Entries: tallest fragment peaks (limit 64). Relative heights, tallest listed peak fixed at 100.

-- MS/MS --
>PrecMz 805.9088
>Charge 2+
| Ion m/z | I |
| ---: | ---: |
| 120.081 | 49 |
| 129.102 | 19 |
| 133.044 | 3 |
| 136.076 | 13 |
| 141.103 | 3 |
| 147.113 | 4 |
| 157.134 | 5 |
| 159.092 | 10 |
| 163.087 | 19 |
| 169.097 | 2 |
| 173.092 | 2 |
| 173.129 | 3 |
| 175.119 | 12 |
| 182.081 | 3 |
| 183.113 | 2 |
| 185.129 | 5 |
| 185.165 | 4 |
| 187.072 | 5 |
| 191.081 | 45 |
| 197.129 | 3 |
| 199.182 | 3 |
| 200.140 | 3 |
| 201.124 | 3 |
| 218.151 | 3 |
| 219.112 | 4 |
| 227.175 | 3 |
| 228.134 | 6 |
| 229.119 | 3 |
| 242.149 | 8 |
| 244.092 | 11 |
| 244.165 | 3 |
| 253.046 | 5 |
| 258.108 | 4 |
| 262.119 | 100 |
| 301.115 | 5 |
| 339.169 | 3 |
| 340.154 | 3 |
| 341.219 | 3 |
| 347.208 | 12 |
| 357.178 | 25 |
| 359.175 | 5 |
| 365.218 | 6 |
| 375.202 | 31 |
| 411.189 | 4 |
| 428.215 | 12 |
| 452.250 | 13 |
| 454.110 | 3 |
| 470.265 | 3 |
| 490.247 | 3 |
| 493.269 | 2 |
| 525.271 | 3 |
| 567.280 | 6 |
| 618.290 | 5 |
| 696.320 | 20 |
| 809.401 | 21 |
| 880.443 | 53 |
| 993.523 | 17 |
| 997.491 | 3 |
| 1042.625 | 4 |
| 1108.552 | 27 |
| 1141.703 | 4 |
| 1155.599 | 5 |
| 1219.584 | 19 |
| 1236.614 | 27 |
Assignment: [+43.0058]-FAIQDIAIEDSFAK
Est. probability: 0.90
Close rivals: -
Modified residues: carbamylation on the N-terminus
Error: +2.6 ppm
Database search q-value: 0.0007
From protein: Alpha actinin (NEMVEDRAFT_v1g206855, A7S4X0)
Peaks accounted for:
m/z 120.081: imm. F
m/z 129.102: y1-H2O
m/z 147.113: y1
m/z 157.134: internal AI-CO
m/z 163.087: a1
m/z 185.129: internal AI
m/z 191.081: b1
m/z 200.140: y2-H2O
m/z 201.124: y2-NH3
m/z 218.151: y2
m/z 219.112: internal FA
m/z 229.119: internal DI
m/z 242.149: internal IQ
m/z 244.092: internal QD
m/z 262.119: b2
m/z 347.208: a3
m/z 357.178: internal IQD
m/z 365.218: y3
m/z 375.202: b3
m/z 428.215: internal AIQD
m/z 452.250: y4
m/z 567.280: y5
m/z 618.290: b5
m/z 696.320: y6
m/z 809.401: y7
m/z 880.443: y8
m/z 993.523: y9
m/z 1108.552: y10
m/z 1219.584: y11-NH3
m/z 1236.614: y11

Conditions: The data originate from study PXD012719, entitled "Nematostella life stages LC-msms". The sample was obtained from Nematostella vectensis. The digestion used trypsin. Recorded on Q Exactive. Note that fragments of known charge are reported as if singly charged.